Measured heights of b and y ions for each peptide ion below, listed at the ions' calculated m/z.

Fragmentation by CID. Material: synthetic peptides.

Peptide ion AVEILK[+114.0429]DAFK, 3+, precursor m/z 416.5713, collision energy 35
835.47=300 [y6],
722.38=400 [y5],
588.83=700 [y9++],
539.30=9999 [y8++],
526.32=400 [b5],
480.25=1000 [y4],
474.78=1600 [y7++],
442.25=100 [b7++],
384.73=200 [b6++],
365.22=400 [y3],
361.70=1700 [y5++],
300.16=400 [b3],
294.18=400 [y2],
171.11=1600 [b2],
147.11=100 [y1]

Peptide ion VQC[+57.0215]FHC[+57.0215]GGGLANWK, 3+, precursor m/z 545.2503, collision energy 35
962.45=200 [y9],
802.42=300 [y8],
767.84=1600 [y13++],
745.40=200 [y7],
703.81=9999 [y12++],
688.38=200 [y6],
672.29=200 [b5],
631.36=100 [y5],
623.79=1000 [y11++],
558.74=200 [b10++],
550.26=200 [y10++],
535.23=300 [b4],
518.27=600 [y4],
502.20=200 [b9++],
481.73=500 [y9++],
473.69=100 [b8++],
447.24=100 [y3],
445.18=300 [b7++],
416.67=200 [b6++],
388.16=300 [b3],
228.13=900 [b2]

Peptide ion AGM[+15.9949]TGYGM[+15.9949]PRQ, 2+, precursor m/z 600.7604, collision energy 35
1054.44=1087 [b10],
925.42=3696 [y8],
824.37=4130 [y7],
801.29=3696 [b8],
767.35=4348 [y6],
604.29=435 [y5],
565.24=870 [y10++],
547.27=1522 [y4],
536.73=3696 [y9++],
527.73=4130 [b10++],
434.17=652 [b5],
400.23=9999 [y3],
377.15=1087 [b4],
276.10=652 [b3]

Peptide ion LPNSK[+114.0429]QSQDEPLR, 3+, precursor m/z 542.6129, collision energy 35
997.51=147 [b8],
972.47=294 [y8],
869.45=588 [b7],
844.42=2647 [y7],
782.42=2205 [b6],
757.38=4852 [y6],
756.87=4852 [y12++],
726.36=294 [b12++],
708.35=3822 [y11++],
669.82=735 [b11++],
654.36=1176 [b5],
651.33=1323 [y10++],
629.33=9999 [y5],
621.29=1029 [b10++],
607.81=1470 [y9++],
556.77=1911 [b9++],
514.30=4411 [y4],
499.26=7645 [b8++],
486.74=1029 [y8++],
435.23=1176 [b7++],
422.71=2205 [y7++],
412.22=735 [b4],
391.71=588 [b6++],
385.26=6320 [y3],
379.20=1323 [y6++],
327.68=294 [b5++],
325.19=294 [b3],
288.20=147 [y2],
211.14=441 [b2],
193.13=147 [y3++],
175.12=588 [y1]

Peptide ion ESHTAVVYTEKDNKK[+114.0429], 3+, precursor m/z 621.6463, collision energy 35
1139.57=225 [y8],
1117.52=112 [b10],
976.51=674 [y7],
887.43=112 [b8],
875.46=786 [y6],
823.93=674 [y13++],
801.89=449 [b14++],
755.40=9999 [y12++],
746.42=2134 [y5],
737.84=225 [b13++],
724.36=225 [b7],
704.88=6851 [y11++],
680.82=562 [b12++],
669.36=4267 [y10++],
570.29=2134 [y8++],
526.23=225 [b5],
503.29=2359 [y3],
488.76=1460 [y7++],
455.19=225 [b4],
438.23=562 [y6++],
389.25=562 [y2],
373.71=1011 [y5++],
354.14=337 [b3],
261.16=1348 [y1]

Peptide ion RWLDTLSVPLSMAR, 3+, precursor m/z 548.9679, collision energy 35
973.55=100 [y9],
971.53=1600 [b8],
872.46=500 [b7],
860.47=400 [y8],
785.43=300 [b6],
773.43=300 [y7],
700.37=300 [b12++],
674.37=9999 [y6],
672.35=300 [b5],
634.85=600 [b11++],
591.34=300 [b10++],
577.31=400 [y5],
537.80=300 [y10++],
534.80=700 [b9++],
487.28=200 [y9++],
486.27=2300 [b8++],
464.23=1100 [y4],
436.73=600 [b7++],
430.74=200 [y8++],
393.22=200 [b6++],
387.22=400 [y7++],
377.20=500 [y3],
337.69=5097 [y6++],
246.16=200 [y2]

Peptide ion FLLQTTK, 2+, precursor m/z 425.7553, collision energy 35
704.40=300 [b6],
703.43=600 [y6],
590.35=9999 [y5],
477.27=1100 [y4],
374.24=300 [b3],
349.21=400 [y3],
261.16=3300 [b2],
248.16=100 [y2]